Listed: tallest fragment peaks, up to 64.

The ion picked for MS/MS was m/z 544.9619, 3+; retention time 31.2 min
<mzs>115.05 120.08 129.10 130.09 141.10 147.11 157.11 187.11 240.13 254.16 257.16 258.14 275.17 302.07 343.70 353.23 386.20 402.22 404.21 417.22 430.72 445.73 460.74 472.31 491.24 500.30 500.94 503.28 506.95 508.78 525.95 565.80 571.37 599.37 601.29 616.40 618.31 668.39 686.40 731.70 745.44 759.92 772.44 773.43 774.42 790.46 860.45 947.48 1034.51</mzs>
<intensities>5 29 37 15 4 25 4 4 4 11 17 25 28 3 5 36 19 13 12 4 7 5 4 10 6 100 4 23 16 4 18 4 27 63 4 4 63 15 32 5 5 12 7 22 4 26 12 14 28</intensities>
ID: RPVFVSSK(gg)DVEQK
Reliability: 0.99
Mods: a diglycine remnant of ubiquitin on K8
Calculated monoisotopic mass: 1631.8631 Da
Mass error: +0.5 ppm
Share of listed intensity explained: 82%
Protein's organism: Mus musculus
Neutral mass: 1631.864 Da
Order not shown by the fragments: R1-P2
Ions assigned: y1 (147.11) | y2 (275.17) | y3 (404.21) | y4 (503.28) | y5 (618.31) | y6 (860.45) | y6^2+ (430.72) | y7 (947.48) | y8 (1034.51) | b2 (254.16) | b3 (353.23) | b4 (500.30) | b5 (599.37) | b6 (686.40) | b6^2+ (343.70) | b7 (773.43) | b9^2+ (565.80) | y1-18 (129.10) | y1-17 (130.09) | y2-18 (257.16) | y2-17 (258.14) | y3-18 (386.20) | y5-17 (601.29) | b6-18 (668.39) | a4 (472.31) | a5 (571.37) | a7 (745.44) | internal VS (187.11) | immonium F (120.08)

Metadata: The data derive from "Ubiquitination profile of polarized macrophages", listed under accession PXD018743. Origin (species): Mus musculus. Sample details: material: macrophages; treatment: interleukin-4; extract: K-ε-GG ubiquitin remnant peptide enrichment. The proteins had been digested by trypsin. Instrument: Q Exactive, HCD.